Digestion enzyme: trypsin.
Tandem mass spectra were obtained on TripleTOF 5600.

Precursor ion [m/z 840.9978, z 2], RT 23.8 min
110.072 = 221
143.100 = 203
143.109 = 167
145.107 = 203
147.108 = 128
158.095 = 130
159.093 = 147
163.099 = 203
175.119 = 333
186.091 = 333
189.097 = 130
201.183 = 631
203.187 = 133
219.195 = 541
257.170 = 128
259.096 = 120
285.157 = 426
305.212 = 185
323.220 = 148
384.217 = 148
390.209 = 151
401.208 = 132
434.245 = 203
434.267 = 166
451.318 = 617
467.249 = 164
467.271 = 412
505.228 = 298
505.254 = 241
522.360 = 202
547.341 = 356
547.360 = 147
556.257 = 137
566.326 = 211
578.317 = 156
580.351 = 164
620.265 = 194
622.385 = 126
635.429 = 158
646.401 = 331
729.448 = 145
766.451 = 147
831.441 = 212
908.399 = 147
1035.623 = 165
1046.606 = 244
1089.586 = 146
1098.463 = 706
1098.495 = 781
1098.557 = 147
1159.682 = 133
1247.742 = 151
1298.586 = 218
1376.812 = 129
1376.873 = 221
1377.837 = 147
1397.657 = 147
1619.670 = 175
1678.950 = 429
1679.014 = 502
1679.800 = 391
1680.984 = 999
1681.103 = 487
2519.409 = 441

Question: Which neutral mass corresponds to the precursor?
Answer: Result 1679.981 Da; calc: (m/z − 1.00728) × 2.

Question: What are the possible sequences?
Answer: [iTRAQ8plex]-ELVTGELIAK[iTRAQ8plex] 99%

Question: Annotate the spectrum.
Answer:
451.318	y1
547.341	b2
646.401	b3
1046.606	b7
434.245	b1
522.360	y2
305.212	tag ion
1035.623	y7
635.429	y3
1247.742	y9
729.448	b4-H2O
1159.682	b8